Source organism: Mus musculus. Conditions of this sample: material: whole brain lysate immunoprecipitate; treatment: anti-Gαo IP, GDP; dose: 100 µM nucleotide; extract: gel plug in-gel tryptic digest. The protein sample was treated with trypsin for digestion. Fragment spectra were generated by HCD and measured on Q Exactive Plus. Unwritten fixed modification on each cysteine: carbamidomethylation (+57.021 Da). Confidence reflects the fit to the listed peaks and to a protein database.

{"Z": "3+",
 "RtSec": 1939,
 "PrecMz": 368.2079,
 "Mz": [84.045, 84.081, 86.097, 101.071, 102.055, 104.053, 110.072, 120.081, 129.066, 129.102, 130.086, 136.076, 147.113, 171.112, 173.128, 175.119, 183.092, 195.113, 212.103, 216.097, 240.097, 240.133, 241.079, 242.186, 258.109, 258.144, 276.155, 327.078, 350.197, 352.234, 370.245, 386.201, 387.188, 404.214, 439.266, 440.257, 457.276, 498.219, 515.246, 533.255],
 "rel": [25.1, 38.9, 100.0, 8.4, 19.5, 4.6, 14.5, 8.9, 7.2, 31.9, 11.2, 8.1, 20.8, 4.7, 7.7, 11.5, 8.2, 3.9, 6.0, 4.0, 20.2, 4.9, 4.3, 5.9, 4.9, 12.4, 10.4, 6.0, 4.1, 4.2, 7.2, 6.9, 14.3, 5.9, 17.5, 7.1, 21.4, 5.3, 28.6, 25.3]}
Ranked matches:
* KLQSLEQEK | 99%
Precursor error: -1.0 ppm
Explained intensity: 79%
Bond coverage: 7 of 8
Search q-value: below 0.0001
Taxon: Mus musculus
Measured neutral mass: 1101.602 Da
Assignments: immonium E-H2O (84.045); immonium K-NH3 (84.081); immonium L/I (86.097); immonium Q (101.071); immonium E (102.055); y1-H2O (129.102); y1-NH3 (130.086); y1 (147.113); QS internal (216.097); EQ-H2O internal (240.097); b2 (242.186); EQ internal (258.109); y2-H2O (258.144); y2 (276.155); b3-H2O (352.234); b3 (370.245); y3-H2O (386.201); y3-NH3 (387.188); y3 (404.214); b4-H2O (439.266); b4 (457.276); y4-H2O (515.246); y4 (533.255)